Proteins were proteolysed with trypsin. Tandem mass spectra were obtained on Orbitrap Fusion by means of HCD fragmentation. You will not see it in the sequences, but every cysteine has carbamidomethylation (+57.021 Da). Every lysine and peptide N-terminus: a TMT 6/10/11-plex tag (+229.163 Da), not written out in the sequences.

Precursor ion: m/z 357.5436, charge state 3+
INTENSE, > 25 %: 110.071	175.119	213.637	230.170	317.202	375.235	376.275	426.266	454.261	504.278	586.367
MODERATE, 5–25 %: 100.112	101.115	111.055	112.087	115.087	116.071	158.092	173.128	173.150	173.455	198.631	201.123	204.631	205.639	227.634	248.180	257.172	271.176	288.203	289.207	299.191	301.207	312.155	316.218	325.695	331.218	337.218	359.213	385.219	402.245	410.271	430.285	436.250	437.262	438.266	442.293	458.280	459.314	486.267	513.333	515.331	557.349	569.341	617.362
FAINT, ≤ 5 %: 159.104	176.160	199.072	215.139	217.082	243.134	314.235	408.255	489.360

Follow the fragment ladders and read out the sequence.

Taking the precursor at m/z 357.5436 with its charge of 3+, we get a neutral mass of 1069.609 Da.

y ions, from the C-terminus, starting at water plus a proton (19.018):
y1 175.119: +156.101 = R
y2 288.203: +113.084 = L/I
y3 375.235: +87.032 = S
y4 504.278: +129.043 = E
y5 617.362: +113.084 = L/I
Delta mass, final y ion to intact peptide (MH+): 453.25 = a gap that fits H + S, after taking off the terminal +229.16 (order open)

b ladder from the N-terminus, baseline proton = 1.007:
b1 317.202: +316.195 = S with the terminal +229.16
b2 454.261: +137.059 = H

Sequence matched: SHIESLR (theoretical mass 1069.608 Da). These steps cannot tell L from I.

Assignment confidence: confident, 99%
Annotated peaks: 175.12 (y1+), 288.20 (y2+), 375.24 (y3+), 504.28 (y4+), 617.36 (y5+), 317.20 (b1+), 454.26 (b2+), 227.63 (b2++), 158.09 (y1-NH3+), 271.18 (y2-NH3+), 486.27 (y4-H2O+), 436.25 (b2-H2O+), 289.21 (a1+), 426.27 (a2+), 173.13 (internal SL-CO), 199.07 (internal ES-H2O), 201.12 (internal SL), 215.14 (internal IE-CO), 217.08 (internal ES), 243.13 (internal IE), 110.07 (imm. H), 112.09 (imm. R-NH3), 230.17 (cleaved tag)